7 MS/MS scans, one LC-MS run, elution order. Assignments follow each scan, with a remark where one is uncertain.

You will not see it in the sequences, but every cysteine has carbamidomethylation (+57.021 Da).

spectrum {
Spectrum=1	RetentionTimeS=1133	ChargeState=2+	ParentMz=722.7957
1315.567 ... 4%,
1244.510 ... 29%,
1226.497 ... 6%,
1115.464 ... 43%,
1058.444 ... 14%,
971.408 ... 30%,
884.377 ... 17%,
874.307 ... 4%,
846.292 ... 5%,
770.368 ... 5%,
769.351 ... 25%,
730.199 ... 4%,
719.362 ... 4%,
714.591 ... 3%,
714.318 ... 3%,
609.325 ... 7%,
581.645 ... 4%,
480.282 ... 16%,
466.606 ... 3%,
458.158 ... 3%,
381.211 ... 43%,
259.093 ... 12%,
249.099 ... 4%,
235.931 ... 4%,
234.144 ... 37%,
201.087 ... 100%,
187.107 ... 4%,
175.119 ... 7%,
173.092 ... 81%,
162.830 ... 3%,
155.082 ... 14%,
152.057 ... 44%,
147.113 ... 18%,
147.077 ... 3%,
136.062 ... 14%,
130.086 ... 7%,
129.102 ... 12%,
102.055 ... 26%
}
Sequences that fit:
1. AEEGSSDCEVFSK, very strong, 99%
Order taken from the database: A1-E2
Assigned peaks: 201.087 is b2, 173.092 is a2, 1115.464 is y10, 381.211 is y3, 234.144 is y2, 971.408 is y8, 1244.510 is y11, 102.055 is immonium E, 769.351 is y6, 147.113 is y1, 884.377 is y7, 480.282 is y4, 1058.444 is y9, 129.102 is y1-H2O, 259.093 is int EE, 609.325 is y5, 130.086 is y1-NH3, 1226.497 is y11-H2O

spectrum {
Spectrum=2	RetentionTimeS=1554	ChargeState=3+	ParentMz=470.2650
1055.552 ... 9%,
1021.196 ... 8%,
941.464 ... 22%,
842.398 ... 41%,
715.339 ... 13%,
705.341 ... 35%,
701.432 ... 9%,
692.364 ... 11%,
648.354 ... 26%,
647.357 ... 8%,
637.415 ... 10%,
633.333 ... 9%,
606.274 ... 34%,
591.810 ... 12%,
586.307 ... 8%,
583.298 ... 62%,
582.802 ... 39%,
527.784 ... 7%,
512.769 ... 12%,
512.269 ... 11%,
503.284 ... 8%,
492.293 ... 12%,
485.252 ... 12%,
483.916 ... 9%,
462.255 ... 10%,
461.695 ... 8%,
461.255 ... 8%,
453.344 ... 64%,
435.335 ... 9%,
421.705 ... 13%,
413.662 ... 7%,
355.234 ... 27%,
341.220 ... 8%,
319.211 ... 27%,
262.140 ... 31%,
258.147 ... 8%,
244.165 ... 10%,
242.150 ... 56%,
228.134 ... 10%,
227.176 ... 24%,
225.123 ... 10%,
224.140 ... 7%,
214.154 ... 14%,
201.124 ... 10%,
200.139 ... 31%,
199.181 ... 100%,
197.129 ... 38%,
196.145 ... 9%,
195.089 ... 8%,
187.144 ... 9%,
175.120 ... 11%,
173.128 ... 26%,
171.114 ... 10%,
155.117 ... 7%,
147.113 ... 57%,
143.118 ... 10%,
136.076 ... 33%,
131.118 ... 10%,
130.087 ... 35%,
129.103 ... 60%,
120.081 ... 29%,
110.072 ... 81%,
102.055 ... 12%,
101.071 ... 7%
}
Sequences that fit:
1. ILQLVHVSQEDK, very strong, 99%
Order taken from the database: S8-E10
Assigned peaks: 199.181 is a2, 110.072 is immonium H, 583.298 is y10-NH3²⁺, 129.103 is y1-H2O, 147.113 is y1, 242.150 is int LQ, 842.398 is y7, 582.802 is y10-H2O²⁺, 130.087 is y1-NH3, 705.341 is y6, 606.274 is y5, 262.140 is y2, 355.234 is b3, 648.354 is y11²⁺, 227.176 is b2, 941.464 is y8, 214.154 is int LQ-CO, 421.705 is y7²⁺, 102.055 is immonium E, 591.810 is y10²⁺, 341.220 is int QLV, 101.071 is immonium Q, 527.784 is y9²⁺

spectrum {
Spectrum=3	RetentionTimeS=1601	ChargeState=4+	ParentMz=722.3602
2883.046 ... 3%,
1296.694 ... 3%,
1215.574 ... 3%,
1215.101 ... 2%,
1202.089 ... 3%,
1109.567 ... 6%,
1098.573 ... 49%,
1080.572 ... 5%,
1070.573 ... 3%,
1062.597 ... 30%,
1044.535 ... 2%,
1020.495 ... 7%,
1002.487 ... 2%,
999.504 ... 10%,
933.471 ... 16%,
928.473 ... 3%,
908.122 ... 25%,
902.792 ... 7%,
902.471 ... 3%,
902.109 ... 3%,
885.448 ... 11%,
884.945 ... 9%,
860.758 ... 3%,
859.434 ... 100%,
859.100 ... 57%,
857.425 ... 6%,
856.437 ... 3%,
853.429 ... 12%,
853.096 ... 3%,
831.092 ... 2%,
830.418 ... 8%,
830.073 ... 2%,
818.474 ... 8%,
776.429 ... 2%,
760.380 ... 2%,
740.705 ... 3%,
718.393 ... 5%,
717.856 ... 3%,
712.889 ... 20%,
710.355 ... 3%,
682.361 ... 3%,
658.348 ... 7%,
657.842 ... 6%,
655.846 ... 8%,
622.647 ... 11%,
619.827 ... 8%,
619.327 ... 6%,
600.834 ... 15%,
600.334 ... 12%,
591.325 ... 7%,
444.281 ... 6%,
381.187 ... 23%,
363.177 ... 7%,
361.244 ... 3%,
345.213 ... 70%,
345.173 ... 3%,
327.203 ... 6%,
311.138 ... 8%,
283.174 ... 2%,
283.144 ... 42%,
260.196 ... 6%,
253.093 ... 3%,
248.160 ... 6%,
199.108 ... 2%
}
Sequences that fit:
1. YFSNRPGPTPGCQLPRPNCPVETLK at M+1, strong, 90%
Order taken from the database: S3-R5, P6-T9, Q13-L14, P15-E22, L24-K25
Assigned peaks: 859.434 is y23³⁺ isotope, 859.100 is y23³⁺, 283.144 is a2, 908.122 is y24³⁺, 933.471 is y16²⁺, 885.448 is y15²⁺ isotope, 622.647 is y16³⁺, 884.945 is y15²⁺, 655.846 is y11²⁺, 311.138 is b2, 1020.495 is b9, 260.196 is y2, 1109.567 is y20²⁺, 361.244 is y3, 856.437 is y14²⁺, 717.856 is p-NH3⁴⁺, 1002.487 is b9-H2O, 776.429 is y13²⁺

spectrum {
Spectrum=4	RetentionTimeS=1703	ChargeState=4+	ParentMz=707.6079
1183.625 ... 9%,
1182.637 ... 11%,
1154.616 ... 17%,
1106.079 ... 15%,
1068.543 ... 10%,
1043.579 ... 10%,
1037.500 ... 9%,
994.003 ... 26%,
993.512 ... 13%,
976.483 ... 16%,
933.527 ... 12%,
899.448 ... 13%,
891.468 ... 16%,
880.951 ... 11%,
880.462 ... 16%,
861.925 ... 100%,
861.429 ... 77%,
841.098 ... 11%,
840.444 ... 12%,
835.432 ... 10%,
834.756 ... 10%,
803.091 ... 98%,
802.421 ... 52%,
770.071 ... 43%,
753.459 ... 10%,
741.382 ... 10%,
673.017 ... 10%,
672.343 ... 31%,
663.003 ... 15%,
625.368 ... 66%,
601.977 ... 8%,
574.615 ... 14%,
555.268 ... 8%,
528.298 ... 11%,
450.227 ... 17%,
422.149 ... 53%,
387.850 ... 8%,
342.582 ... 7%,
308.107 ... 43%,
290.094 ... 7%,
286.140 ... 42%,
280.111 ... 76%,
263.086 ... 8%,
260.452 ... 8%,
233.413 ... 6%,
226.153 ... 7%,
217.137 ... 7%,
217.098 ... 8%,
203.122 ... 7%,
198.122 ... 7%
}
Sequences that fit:
1. CFNPPPKPEPFQFGQSSQKPPVAGGK at M+1, strong, 90%
Order taken from the database: C1-F2, P6-K7, P8-E9, P10-G14, S16-Q18, P20-K26
Assigned peaks: 280.111 is a2, 625.368 is y7, 422.149 is b3, 802.421 is y23³⁺, 770.071 is y22³⁺, 308.107 is b2, 1154.616 is y22²⁺, 880.462 is y17²⁺, 1106.079 is y21²⁺, 993.512 is y19²⁺, 840.444 is y24³⁺, 528.298 is y11²⁺, 753.459 is y8, 1183.625 is y12, 290.094 is b2-H2O

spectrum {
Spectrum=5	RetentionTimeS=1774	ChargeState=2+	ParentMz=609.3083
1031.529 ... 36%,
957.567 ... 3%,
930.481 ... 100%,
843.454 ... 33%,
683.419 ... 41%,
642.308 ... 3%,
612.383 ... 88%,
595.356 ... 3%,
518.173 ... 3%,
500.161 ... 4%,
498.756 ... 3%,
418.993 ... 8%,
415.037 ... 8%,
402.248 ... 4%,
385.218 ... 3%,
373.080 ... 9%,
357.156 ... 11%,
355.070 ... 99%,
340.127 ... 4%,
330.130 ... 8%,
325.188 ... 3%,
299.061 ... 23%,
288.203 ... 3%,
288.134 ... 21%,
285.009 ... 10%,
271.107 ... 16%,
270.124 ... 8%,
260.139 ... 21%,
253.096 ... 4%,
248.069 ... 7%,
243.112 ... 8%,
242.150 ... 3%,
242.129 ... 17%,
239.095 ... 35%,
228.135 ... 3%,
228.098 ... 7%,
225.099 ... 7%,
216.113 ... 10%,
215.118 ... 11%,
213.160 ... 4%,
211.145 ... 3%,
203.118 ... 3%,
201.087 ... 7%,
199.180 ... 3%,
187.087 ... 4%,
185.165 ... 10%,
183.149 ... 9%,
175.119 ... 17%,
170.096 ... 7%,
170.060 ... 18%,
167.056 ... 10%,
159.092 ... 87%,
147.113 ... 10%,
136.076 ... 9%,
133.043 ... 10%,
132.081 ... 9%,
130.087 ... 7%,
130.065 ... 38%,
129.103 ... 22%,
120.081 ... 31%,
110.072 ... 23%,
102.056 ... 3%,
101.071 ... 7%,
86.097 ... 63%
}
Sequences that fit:
1. WTSCAPLNIR, very strong, 99%
Order taken from the database: P6-L7
Assigned peaks: 930.481 is y8, 612.383 is y5, 159.092 is immonium W, 86.097 is immonium L/I, 683.419 is y6, 1031.529 is y9, 843.454 is y7, 288.134 is b2, 260.139 is a2, 175.119 is y1, 357.156 is b3-H2O, 133.043 is immonium C(cam), 183.149 is int PL-CO, 270.124 is b2-H2O, 248.069 is int SC, 402.248 is y3, 288.203 is y2, 211.145 is int PL, 228.135 is int LN, 325.188 is int PLN, 595.356 is y5-NH3, 385.218 is y3-NH3

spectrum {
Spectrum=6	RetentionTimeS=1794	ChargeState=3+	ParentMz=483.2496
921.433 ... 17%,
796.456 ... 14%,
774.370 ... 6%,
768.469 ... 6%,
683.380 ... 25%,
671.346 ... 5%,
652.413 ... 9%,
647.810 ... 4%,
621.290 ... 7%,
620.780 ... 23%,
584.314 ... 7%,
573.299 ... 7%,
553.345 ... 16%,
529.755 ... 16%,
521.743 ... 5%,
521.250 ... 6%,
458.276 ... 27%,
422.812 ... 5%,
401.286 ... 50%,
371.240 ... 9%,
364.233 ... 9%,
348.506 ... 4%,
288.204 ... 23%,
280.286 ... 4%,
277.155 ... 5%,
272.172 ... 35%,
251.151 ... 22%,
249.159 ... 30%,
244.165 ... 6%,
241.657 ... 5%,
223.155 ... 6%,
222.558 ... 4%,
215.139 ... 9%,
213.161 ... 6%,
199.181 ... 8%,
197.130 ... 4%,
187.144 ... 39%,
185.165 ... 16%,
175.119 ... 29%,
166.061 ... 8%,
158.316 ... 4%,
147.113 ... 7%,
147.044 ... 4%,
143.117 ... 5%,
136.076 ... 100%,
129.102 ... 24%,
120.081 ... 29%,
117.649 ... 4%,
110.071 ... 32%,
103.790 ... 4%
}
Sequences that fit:
1. YLLHFSNDSVPR, very strong, 99%
Order taken from the database: Y1-L2, H4-F5, S6-N7
Assigned peaks: 136.076 is immonium Y, 272.172 is y2, 110.071 is immonium H, 249.159 is a2, 175.119 is y1, 120.081 is immonium F, 458.276 is y4, 251.151 is int LH, 529.755 is y9²⁺, 364.233 is int LLH, 371.240 is y3, 573.299 is y5, 774.370 is y7, 223.155 is int LH-CO, 277.155 is b2, 197.130 is int VP

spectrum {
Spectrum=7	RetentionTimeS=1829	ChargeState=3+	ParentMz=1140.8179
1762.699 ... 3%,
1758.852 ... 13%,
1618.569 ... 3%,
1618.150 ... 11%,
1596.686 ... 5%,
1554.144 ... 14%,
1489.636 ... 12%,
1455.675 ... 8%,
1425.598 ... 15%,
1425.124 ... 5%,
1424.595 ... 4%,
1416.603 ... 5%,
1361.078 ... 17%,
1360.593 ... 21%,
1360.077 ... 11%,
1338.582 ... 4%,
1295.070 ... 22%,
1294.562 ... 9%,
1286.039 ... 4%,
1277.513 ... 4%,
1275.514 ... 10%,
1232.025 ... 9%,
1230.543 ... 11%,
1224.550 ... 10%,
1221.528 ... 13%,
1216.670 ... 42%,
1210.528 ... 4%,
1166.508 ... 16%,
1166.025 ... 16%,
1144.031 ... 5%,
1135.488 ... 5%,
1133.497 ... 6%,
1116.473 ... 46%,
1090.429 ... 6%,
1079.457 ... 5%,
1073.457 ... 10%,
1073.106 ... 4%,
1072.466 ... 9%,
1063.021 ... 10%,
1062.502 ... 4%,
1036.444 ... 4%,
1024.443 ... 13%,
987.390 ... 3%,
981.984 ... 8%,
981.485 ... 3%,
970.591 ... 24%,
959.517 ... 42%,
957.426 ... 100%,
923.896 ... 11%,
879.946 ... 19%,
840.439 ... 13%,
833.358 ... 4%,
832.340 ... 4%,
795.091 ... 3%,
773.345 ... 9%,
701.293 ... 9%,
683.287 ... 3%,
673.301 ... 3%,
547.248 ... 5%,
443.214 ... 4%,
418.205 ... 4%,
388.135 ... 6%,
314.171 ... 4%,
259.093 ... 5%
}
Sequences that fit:
1. ALEEEEMEQ(deam)VGQAEHLEEEHDPSPEEQDR, moderate, 70%
2. ALEEEEMEQVGQAEHLEEEHDPSPEEQDR at M+1, very weak, 25%
The 1 Da shift has two readings: isotope or deamidation.
Assigned peaks, taking the likeliest candidate: 957.426 is y8, 1116.473 is y19²⁺, 1295.070 is y22²⁺, 1360.593 is y23²⁺, 1166.025 is y20²⁺, 1554.144 is y26²⁺, 1221.528 is y21-H2O²⁺, 1489.636 is y25²⁺, 923.896 is y15²⁺, 1230.543 is y21²⁺, 773.345 is y6, 1072.466 is y9, 701.293 is b6, 1090.429 is b9, 388.135 is int EEE, 259.093 is int EE, 1416.603 is y24-NH3²⁺, 1079.457 is y18-NH3²⁺, 547.248 is y4, 1286.039 is y22-H2O²⁺, 314.171 is b3, 1338.582 is y11, 443.214 is b4, 832.340 is b7, 418.205 is y3, 673.301 is a6, 683.287 is b6-H2O

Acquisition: Sampled organism(s): Homo sapiens. Conditions of this sample: run type: fraction series; strain: Hep3B; material: cells; health: hepatocellular carcinoma; method: Q Exactive, data-dependent LC-MS/MS; fraction: fraction 12. Method used for fragmentation: HCD.